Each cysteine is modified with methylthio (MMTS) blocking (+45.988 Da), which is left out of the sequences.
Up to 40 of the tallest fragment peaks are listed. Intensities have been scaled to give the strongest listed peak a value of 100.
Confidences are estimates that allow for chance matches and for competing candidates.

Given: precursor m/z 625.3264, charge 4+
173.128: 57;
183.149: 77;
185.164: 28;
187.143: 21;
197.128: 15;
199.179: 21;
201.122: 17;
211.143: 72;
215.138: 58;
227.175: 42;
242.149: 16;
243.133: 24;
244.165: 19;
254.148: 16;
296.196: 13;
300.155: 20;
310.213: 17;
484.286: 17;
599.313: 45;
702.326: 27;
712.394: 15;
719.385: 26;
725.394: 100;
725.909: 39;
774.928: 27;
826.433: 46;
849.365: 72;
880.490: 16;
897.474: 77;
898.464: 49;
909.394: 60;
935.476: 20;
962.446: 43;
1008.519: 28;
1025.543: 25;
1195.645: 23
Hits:
  SKLEEDM(ox)LVIEGLQANLDHLSK, confident, 99%
Cleavages seen: 11 of 21; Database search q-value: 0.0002; From protein: RING finger protein ETP1 (ETP1, P38748); Location: 490-511; Measured neutral mass: 2497.276 Da; Stretches of unproven order: S1-D6, I10-E11, G12-L13, H19-K22
Fragment assignments:
484.29  y4
599.31  y5
712.39  y6
826.43  y7
897.47  y8
1025.54  y9
1195.65  y11
719.39  y13^2
702.33  b6
849.37  b7
962.45  b8
1008.52  y9-NH3
300.16  int IEG

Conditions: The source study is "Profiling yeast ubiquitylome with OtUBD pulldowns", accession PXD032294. Sample origin: Saccharomyces cerevisiae. Experimental condition: material: whole cell lysate, affinity pulldown eluate; medium: YPD; time: mid-exponential phase. Cleaved with trypsin. The experiment used Q Exactive as its mass spectrometer.